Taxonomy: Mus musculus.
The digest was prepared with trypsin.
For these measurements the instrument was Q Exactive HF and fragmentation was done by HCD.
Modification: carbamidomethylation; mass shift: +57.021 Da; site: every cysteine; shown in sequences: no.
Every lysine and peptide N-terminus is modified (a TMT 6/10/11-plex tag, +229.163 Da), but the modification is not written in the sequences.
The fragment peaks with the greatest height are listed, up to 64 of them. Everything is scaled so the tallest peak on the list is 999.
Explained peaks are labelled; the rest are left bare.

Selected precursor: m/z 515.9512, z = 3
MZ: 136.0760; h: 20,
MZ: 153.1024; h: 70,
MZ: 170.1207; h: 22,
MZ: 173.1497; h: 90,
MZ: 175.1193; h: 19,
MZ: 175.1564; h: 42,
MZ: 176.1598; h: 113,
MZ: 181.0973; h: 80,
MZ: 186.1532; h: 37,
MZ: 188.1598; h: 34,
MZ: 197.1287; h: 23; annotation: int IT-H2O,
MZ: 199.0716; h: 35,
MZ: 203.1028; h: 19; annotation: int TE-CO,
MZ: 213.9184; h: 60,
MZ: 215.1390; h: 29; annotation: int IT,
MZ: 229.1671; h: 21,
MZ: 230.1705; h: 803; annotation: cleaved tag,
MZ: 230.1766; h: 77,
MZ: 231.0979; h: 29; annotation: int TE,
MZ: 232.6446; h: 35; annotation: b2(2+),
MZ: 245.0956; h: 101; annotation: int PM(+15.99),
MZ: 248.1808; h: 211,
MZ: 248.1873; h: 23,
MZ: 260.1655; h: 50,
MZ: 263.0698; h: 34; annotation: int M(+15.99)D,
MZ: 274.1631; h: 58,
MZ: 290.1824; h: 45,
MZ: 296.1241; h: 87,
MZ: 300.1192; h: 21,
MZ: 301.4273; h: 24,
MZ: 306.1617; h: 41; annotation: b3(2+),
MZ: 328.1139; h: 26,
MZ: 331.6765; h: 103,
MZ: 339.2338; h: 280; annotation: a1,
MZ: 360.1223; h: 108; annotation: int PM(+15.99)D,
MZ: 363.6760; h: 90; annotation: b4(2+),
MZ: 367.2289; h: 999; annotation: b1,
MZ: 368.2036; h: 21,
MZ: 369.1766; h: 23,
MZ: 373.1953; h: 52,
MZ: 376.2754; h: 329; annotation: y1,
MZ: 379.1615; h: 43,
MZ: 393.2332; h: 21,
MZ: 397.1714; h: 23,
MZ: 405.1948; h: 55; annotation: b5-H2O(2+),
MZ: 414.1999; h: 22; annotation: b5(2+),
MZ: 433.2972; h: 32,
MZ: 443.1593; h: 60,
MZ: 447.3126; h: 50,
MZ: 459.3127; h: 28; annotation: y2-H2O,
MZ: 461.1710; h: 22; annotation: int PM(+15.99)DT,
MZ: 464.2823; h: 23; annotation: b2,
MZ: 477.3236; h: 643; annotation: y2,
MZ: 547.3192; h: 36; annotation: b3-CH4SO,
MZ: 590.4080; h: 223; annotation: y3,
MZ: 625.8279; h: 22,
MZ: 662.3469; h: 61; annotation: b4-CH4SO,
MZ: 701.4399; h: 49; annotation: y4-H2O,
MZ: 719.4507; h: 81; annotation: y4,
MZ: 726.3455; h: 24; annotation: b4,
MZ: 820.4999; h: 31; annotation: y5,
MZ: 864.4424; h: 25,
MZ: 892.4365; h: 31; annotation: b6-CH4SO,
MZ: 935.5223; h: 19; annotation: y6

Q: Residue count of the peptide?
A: 9 amino acid residues.

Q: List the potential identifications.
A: HPM(+15.99)DTEITK (0.99)

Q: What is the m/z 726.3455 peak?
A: The identity of the m/z 726.3455 peak is b4: the first 4 residues (HPMD), charge 1+.